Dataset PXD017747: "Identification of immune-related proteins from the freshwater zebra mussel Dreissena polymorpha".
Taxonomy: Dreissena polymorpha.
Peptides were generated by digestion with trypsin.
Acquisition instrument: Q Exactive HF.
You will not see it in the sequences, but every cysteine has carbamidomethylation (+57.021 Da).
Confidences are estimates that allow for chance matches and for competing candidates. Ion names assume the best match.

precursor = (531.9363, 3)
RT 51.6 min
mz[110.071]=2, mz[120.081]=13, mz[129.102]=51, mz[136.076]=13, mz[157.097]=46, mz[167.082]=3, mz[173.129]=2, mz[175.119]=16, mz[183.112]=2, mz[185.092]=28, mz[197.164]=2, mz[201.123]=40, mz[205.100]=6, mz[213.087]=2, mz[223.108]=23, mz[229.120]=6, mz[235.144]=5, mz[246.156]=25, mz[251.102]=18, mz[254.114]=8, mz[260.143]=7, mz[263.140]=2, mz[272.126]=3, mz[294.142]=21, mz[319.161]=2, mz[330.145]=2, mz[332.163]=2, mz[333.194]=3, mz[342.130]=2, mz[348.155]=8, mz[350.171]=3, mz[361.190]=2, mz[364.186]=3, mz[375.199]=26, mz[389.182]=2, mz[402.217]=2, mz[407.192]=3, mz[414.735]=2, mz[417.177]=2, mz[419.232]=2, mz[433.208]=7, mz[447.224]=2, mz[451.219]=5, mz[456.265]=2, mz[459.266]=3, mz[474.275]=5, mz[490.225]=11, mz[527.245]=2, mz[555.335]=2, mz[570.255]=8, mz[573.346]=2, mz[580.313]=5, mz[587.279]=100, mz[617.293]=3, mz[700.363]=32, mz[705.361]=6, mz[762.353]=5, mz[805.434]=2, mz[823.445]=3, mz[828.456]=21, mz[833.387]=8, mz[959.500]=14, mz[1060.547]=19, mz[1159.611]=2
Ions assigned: y1 (175.119), y2 (246.156), y3 (375.199), y4 (490.225), y5 (587.279), y5 2+ (294.142), y6 (700.363), y7 (828.456), y7 2+ (414.735), y8 (959.500), y9 (1060.547), y10 (1159.611), y10 2+ (580.313), y12 2+ (705.361), b2 (185.092), b3 (272.126), y5-NH3 (570.255), b2-H2O (167.082), b3-H2O (254.114), b4-H2O (417.177), b6-H2O (617.293), a2 (157.097), internal-VT-CO (173.129), internal-VT-H2O (183.112), internal-VT (201.123), internal-PD (213.087), internal-SY-CO (223.108), internal-YV-CO (235.144), internal-SY (251.102), internal-MK (260.143), internal-YV (263.140), internal-PSY-H2O (330.145), internal-VTM (332.163), internal-PDE (342.130), internal-PSY (348.155), internal-SYV (350.171), internal-TMK (361.190), internal-YVT (364.186), internal-PSYV (447.224), internal-SYVT (451.219), internal-TMKL (474.275), Imm-Y (136.076)
Possible identities:
* SPSYVTMKLPDEAR [99%]
Calculated mass: 1592.7868 Da; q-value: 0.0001; Protein: Reelin (DPMN_131701, A0A9D4FR46); Position in protein: 1441-1454; Measured neutral mass: 1592.787 Da; Residues whose order the peaks leave open: S1-P2